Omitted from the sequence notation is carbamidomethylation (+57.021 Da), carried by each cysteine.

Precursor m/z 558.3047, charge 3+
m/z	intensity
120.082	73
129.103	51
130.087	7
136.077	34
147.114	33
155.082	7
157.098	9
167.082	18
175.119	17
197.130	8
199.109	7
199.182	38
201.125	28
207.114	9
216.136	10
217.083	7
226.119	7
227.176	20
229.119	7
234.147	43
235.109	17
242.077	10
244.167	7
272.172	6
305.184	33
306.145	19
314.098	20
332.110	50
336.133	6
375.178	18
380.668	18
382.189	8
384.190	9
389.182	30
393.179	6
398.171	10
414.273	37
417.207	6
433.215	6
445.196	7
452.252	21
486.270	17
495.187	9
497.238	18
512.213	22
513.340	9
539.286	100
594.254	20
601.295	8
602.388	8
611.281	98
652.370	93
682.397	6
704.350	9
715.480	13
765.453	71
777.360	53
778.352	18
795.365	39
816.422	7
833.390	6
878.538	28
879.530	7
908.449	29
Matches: {"VPGNENPSILISFASK": "secure, 98%"}
Elemental formula: C75H121N19O24
Residues the ladder does not order: V1-P2, G3-E5, P7-S8
Peak annotations: 147.114: y1 | 234.147: y2 | 305.184: y3 | 452.252: y4 | 539.286: y5 | 652.370: y6 | 765.453: y7 | 878.538: y8 | 197.130: b2 | 497.238: b5 | 611.281: b6 | 795.365: b8 | 908.449: b9 | 129.103: y1-H2O | 130.087: y1-NH3 | 216.136: y2-H2O | 594.254: b6-NH3 | 777.360: b8-H2O | 155.082: int PG | 199.182: int IL-CO | 201.125: int SI | 207.114: int SF-CO | 227.176: int IL | 235.109: int SF | 306.145: int SFA | 393.179: int SFAS | 398.171: int PGNE | 512.213: int PGNEN | 120.082: imm(F)

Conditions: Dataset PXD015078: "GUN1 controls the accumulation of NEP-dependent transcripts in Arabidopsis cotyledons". Sample from Arabidopsis thaliana. The sample: strain: Col-0; genotype: wild type; material: seedlings (cotyledons); treatment: none (no lincomycin); time: 6 days after sowing; extract: soluble protein fraction. Cleavage enzyme: trypsin. The instrument in this experiment was Q Exactive.